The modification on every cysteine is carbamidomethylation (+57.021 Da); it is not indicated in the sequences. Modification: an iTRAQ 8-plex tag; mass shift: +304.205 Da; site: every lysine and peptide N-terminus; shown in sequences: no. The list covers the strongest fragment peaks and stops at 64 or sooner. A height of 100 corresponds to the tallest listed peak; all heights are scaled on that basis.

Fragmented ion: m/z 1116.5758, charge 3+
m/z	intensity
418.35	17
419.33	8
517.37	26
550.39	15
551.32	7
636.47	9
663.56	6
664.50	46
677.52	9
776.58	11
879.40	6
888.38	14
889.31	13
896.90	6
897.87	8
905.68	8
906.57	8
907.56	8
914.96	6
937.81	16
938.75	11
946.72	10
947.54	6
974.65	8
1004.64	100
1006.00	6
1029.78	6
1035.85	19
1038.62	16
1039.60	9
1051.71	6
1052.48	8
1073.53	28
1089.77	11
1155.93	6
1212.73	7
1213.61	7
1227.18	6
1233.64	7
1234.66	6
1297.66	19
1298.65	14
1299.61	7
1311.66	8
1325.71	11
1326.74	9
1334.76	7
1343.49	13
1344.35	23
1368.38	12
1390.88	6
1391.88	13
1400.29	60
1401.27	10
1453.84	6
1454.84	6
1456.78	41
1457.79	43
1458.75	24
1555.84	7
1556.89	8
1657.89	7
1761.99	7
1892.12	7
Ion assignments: 550.39: y5, 663.56: y6, 1456.78: y13, 1555.84: y14, 897.87: y16^2, 1155.93: y22^2, 677.52: b4, 776.58: b5, 1038.62: b7, 1297.66: b10, 1453.84: b12, 896.90: b15^2, 1892.12: b16, 946.72: b16^2, 1051.71: b18^2, 1343.49: b23^2, 906.57: b6-NH3, 1390.88: b24-H2O^2, 551.32: y5 iso1, 1039.60: b7 iso1, 1298.65: b10 iso1, 1454.84: b12 iso1, 1457.79: y13 iso1
Top hit: TTGIVM(+15.99)DSGDGVTHTVPIYEGYALPHAIL
Est. probability: 90%
Modified residues: oxidation on M6
Calculated monoisotopic mass: 3346.7062 Da
Precursor mass error: -0.2 ppm
Intensity explained: 31%
Precursor neutral mass: 3346.706 Da
Specificity: one end was not made by the enzyme

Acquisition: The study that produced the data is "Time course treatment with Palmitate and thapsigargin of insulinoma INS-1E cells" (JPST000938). Sample: Rattus rattus. Proteins digested, iTRAQ 8-plex labelled, pooled, fractionated by liquid chromatography (fractions each run separately), analysed by LC-MS/MS on LTQ Orbitrap Velos. Recorded for this sample: material: INS-1E insulinoma cells; strain: INS-1E. The digesting enzyme was trypsin. Instrument used: LTQ Orbitrap Velos. Fragmentation used: CID. Expect fragment mass errors of up to 0.5 m/z.